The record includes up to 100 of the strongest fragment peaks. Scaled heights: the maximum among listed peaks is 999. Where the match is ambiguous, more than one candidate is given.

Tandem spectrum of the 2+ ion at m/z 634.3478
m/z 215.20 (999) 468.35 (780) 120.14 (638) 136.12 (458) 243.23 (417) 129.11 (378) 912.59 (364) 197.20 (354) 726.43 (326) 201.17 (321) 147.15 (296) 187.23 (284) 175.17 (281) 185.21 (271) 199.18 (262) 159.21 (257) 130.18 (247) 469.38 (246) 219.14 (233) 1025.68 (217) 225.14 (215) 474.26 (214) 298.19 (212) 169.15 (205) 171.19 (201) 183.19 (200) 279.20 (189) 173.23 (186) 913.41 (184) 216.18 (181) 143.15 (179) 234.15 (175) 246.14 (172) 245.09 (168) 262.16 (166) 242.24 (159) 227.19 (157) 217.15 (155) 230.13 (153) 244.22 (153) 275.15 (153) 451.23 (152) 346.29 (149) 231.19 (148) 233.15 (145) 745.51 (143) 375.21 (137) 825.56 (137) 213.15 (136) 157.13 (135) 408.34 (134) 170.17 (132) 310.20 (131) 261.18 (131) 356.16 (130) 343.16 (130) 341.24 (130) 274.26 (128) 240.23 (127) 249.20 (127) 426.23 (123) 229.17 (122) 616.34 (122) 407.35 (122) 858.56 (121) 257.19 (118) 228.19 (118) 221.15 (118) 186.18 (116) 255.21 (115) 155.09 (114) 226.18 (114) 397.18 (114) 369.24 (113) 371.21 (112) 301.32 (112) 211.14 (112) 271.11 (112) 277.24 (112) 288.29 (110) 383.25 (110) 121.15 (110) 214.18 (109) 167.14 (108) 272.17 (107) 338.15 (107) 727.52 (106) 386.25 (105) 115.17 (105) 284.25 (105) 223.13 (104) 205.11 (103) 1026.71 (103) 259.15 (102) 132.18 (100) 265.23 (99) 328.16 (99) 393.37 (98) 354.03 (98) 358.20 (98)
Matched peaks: 175.17 -> y1; 274.26 -> y2; 371.21 -> y3; 468.35 -> y4; 726.43 -> y6; 825.56 -> y7; 912.59 -> y8; 1025.68 -> y9; 243.23 -> b2; 157.13 -> y1-H2O; 257.19 -> y2-NH3; 225.14 -> b2-H2O; 215.20 -> a2; 469.38 -> y4 M+1; 727.52 -> y6 M+1; 913.41 -> y8 M+1; 1026.71 -> y9 M+1
Possible identities:
1. EILSVEEPPVR | 99%
Precursor mass error: -0.7 ppm
Intensity explained: 26%
Backbone bonds with an ion: 8 of 10
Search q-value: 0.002
From protein: Electron transfer flavoprotein subunit beta (410308, A0A7M7R479)
Residues: 221-231
Observed mass: 1266.681 Da
Order not shown by the fragments: E1-I2

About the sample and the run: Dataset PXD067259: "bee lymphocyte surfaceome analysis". Organism: Apis mellifera. Proteins were cut into peptides with trypsin. Run on Orbitrap Exploris 240, fragmented with HCD. MS2 resolution: low (0.5 m/z tolerance).